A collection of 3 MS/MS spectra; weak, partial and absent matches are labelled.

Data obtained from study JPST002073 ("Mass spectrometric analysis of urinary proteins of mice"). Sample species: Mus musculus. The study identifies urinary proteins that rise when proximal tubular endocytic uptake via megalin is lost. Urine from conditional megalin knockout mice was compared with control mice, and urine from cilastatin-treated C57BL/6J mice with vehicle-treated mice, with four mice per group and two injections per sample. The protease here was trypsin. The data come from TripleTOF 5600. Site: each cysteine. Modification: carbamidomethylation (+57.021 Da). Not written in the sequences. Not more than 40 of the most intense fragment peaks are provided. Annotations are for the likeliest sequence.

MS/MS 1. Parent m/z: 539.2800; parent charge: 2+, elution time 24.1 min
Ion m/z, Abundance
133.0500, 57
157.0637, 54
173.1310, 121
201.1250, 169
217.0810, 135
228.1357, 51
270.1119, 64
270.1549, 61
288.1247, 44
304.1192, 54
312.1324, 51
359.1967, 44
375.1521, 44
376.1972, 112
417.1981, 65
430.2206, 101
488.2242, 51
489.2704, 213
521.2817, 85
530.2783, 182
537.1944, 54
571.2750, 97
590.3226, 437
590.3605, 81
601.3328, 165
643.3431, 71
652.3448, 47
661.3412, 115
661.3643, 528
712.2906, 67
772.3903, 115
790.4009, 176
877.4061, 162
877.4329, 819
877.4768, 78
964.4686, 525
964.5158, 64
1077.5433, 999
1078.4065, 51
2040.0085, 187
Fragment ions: y5 at 661.3643; y6 +E at 790.4009; y7 +S at 877.4329; y8 +S at 964.4686; b2 +IS at 201.1250; b4 +SE at 417.1981; b5 +L at 530.2783; y5-H2O at 643.3431; y6-H2O at 772.3903; y7-H2O^2+ at 430.2206; a2 at 173.1310; SE internal at 217.0810
Matches: {"ISSELEMLR": 0.85}

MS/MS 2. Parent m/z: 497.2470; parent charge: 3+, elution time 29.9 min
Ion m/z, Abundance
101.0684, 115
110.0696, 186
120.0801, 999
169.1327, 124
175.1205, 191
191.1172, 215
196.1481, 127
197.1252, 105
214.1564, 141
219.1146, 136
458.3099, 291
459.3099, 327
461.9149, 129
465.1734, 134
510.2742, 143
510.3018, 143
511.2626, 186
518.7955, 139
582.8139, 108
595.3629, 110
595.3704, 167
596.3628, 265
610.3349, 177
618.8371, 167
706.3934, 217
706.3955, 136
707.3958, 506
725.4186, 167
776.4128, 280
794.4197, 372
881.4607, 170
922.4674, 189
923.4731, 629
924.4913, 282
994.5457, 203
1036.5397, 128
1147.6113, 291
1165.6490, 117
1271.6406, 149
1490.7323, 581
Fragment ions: nothing assigned
Matches: unassigned

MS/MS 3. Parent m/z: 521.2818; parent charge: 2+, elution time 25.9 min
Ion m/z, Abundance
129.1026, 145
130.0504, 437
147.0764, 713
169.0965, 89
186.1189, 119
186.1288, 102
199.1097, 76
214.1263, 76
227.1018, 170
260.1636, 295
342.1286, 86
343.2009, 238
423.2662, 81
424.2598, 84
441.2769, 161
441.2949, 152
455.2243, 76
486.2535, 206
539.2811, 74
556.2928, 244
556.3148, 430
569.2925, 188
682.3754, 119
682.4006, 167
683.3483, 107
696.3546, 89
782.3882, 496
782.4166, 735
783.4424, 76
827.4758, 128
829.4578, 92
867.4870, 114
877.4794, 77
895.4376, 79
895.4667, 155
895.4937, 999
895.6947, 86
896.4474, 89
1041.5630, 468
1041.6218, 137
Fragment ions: nothing assigned
Matches: unassigned